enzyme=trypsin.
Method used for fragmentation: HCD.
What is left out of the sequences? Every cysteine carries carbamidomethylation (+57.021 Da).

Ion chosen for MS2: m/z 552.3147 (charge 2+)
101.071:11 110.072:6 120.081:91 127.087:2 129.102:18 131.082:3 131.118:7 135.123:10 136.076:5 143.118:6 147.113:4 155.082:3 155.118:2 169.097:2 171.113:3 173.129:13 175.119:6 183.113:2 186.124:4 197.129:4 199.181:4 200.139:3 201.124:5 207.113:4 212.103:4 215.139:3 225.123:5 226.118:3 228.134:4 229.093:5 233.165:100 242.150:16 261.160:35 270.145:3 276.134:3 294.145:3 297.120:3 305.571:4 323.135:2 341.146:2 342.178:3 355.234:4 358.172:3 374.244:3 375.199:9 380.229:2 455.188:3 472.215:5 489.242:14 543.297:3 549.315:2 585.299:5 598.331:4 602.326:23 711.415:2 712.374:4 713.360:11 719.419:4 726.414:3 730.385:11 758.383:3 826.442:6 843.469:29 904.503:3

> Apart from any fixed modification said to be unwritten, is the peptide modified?
No, there is none to report.

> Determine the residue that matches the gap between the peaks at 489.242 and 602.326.
With a residue mass of 113.084, leucine or isoleucine (L/I) matches the gap of 113.084.

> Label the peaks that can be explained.
y1 147.11, y3 375.20, y4 489.24, y5 602.33, y6 730.39, b2 261.16, b3 374.24, b7 843.47, y1-H2O 129.10, y3-NH3 358.17, y4-NH3 472.22, y5-NH3 585.30, y6-NH3 713.36, b6-H2O 711.42, b7-NH3 826.44, a2 233.17, int(LN-CO) 200.14, int(LN) 228.13, int(NN) 229.09, int(LQ) 242.15, int(LNN) 342.18, int(ILQ) 355.23, immonium Q 101.07, immonium F 120.08

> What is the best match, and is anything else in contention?
FILQLNNNK (confident)

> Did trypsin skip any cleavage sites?
Zero.

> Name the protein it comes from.
Chondroadherin (Chad, O55226), residues 149 to 157.

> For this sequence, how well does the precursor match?
+1.2 ppm, based on a calculated m/z of 552.3140.

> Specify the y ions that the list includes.
y1, y3, y4, y5 and y6.